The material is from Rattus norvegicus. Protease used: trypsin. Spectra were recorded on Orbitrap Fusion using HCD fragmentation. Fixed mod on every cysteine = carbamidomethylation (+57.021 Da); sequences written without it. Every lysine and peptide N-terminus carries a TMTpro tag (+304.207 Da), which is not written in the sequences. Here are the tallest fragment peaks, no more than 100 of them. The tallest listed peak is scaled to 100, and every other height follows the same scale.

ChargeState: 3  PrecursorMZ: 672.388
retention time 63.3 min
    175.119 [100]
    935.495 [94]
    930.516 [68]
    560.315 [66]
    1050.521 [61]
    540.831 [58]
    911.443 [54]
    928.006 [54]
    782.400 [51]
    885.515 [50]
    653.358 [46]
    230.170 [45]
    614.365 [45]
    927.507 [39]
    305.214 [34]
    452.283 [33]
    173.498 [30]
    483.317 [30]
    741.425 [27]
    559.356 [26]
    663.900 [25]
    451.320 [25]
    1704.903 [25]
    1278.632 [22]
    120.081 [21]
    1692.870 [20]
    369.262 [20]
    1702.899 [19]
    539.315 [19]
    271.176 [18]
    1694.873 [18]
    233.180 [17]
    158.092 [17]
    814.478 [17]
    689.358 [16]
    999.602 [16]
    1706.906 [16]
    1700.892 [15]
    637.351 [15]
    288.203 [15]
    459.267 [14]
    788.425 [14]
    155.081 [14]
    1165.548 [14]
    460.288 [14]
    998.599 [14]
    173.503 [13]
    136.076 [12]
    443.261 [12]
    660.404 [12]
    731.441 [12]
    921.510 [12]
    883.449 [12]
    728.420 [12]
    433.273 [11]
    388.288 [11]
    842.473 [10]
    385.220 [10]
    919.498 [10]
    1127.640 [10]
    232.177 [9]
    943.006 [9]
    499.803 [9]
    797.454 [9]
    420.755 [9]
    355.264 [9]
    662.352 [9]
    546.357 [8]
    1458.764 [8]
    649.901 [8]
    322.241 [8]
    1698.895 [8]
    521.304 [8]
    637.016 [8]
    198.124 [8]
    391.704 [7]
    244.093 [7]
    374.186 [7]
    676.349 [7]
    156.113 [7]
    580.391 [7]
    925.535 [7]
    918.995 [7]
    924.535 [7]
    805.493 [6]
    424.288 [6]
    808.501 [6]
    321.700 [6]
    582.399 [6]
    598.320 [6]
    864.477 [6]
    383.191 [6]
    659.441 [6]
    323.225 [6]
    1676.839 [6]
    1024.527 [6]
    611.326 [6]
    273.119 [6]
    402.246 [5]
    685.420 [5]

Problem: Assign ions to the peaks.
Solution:
y1	175.119
y8	935.495
y5	560.315
y9	1050.521
b4 2+	540.831
b5 2+	614.365
whole tag	305.214
b3 2+	483.317
b6 2+	663.900
y11	1278.632
immonium F	120.081
b1 2+	369.262
y2-NH3	271.176
y1-NH3	158.092
y6	689.358
y2	288.203
y4	459.267
y7	788.425
y10	1165.548
b7 2+	728.420
y3-NH3	385.220
b10 2+	864.477
TGN internal	273.119
y3	402.246

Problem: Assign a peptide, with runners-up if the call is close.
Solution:
- KLDDFVETGNIR [99%]